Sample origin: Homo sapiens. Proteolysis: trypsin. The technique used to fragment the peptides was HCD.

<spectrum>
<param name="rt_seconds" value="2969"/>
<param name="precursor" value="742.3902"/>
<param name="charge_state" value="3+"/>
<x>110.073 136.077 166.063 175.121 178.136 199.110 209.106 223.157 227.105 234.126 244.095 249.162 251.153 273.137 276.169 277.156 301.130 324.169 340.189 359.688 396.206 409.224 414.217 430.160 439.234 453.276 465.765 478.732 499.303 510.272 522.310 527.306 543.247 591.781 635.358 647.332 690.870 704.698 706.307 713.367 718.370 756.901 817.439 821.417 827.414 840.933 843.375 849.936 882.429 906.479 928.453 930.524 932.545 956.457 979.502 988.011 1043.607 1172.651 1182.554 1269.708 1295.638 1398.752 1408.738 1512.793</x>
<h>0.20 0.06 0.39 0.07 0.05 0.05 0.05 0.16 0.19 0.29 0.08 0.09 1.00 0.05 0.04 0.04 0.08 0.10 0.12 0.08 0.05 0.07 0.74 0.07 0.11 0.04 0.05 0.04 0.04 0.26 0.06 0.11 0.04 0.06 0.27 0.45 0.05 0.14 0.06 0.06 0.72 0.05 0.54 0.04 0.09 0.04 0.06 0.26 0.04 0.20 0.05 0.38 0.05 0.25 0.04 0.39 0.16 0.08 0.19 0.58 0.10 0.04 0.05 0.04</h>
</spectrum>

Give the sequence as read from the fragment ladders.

The precursor is at m/z 742.3902, its charge is 3+, and its neutral mass is 2224.149 Da.

y series, read from the C-terminus, starting from water plus a proton (19.018):
y1 175.121: +156.103 = R
y2 276.169: +101.048 = T
y3 439.234: +163.065 = Y
y4 510.272: +71.038 = A
y5 647.332: +137.060 = H
y6 718.370: +71.038 = A
y7 817.439: +99.069 = V
y8 930.524: +113.085 = L/I
y9 1043.607: +113.083 = L/I
y10 1172.651: +129.044 = E
y11 1269.708: +97.057 = P
y12 1398.752: +129.044 = E
y13 1512.793: +114.041 = N
MH+ minus the last y ion: 712.36 = an unread stretch

Start at 1.007 (a proton) and follow the b series from the N-terminus:
b2 251.153: +250.146 = a gap that could be H + L/I
b3 414.217: +163.064 = Y
b4 527.306: +113.089 = L/I
b(n) 713.367: +186.061 = a gap that could be W, or A + D, or E + G
b(n) 827.414: +114.047 = N
b(n) 956.457: +129.043 = E
b(n) 1182.554: +226.097 = a gap that could be E + P
b(n) 1295.638: +113.084 = L/I

These steps get as far as <gap 250.146>YL<gap 186.061>NEPELLVAHAYTR, leaving the gaps open. Mass does not tell L from I, so L stands for either.

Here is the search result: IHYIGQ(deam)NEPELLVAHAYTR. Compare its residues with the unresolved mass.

- IH: calculated 250.143, observed 250.146
- GQ(deam): calculated 186.064, observed 186.061
Calculated mass 2224.128 Da; observed 2224.149 Da.

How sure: 0.99
Assigned peaks:
110.073,Imm-H
136.077,Imm-Y
175.121,y_1
199.110,internal EP-CO
209.106,internal AH
223.157,a_2
227.105,internal EP
244.095,internal Q(deam)N
249.162,internal YI-CO
251.153,b_2
273.137,internal HY-CO
276.169,y_2
277.156,internal YI
301.130,internal HY
324.169,y_5^2
340.189,internal PEL
359.688,y_6^2
396.206,b_3-H2O
409.224,y_7^2
414.217,b_3
430.160,internal GQ(deam)NE
439.234,y_3
453.276,internal PELL
465.765,y_8^2
478.732,b_8^2
510.272,y_4
522.310,y_9^2
527.306,b_4
591.781,b_10^2
635.358,y_11^2
647.332,y_5
690.870,y_12-H2O^2
704.698,y_18^3
713.367,b_6
718.370,y_6
756.901,y_13^2
817.439,y_7
821.417,y_14^2
827.414,b_7
840.933,y_15-H2O^2
849.936,y_15^2
906.479,y_16^2
930.524,y_8
956.457,b_8
979.502,y_17-NH3^2
988.011,y_17^2
1043.607,y_9
1172.651,y_10
1182.554,b_10
1269.708,y_11
1295.638,b_11
1398.752,y_12
1512.793,y_13